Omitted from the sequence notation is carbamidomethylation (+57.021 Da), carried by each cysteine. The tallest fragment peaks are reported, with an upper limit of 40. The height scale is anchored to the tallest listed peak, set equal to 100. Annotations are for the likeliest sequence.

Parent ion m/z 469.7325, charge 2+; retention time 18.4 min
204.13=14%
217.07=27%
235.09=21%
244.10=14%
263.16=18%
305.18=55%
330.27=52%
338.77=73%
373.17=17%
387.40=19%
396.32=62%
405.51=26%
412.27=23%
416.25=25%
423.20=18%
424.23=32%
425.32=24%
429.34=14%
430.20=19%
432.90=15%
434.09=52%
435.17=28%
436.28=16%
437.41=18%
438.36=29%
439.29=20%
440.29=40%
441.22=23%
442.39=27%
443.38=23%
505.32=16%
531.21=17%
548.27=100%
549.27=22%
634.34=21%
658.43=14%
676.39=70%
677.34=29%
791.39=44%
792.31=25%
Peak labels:
y2 204.13
y3 305.18
y4 434.09
y5 548.27
y6 676.39
y6++ 338.77
y7 791.39
y7++ 396.32
b2 263.16
b4 505.32
b5 634.34
y4-H2O 416.25
y5-NH3 531.21
b3-H2O 373.17
a2 235.09
y5 isotope 549.27
y6 isotope 677.34
Suggested sequence: FDKNETGK (prob. 99%)
PTMs: none
Formula: C40H63N11O15
Intensity explained: 54%
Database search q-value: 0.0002
Measured neutral mass: 937.450 Da
Stretches of unproven order: G7-K8

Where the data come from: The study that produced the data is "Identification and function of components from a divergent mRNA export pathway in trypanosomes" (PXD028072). Sample source (organism): Trypanosoma cruzi Dm28c. Conditions of this sample: strain: Dm28c; genotype: wild type. The protease used was trypsin. MS instrument: LTQ Orbitrap XL ETD. MS2 resolution: low (0.5 m/z tolerance).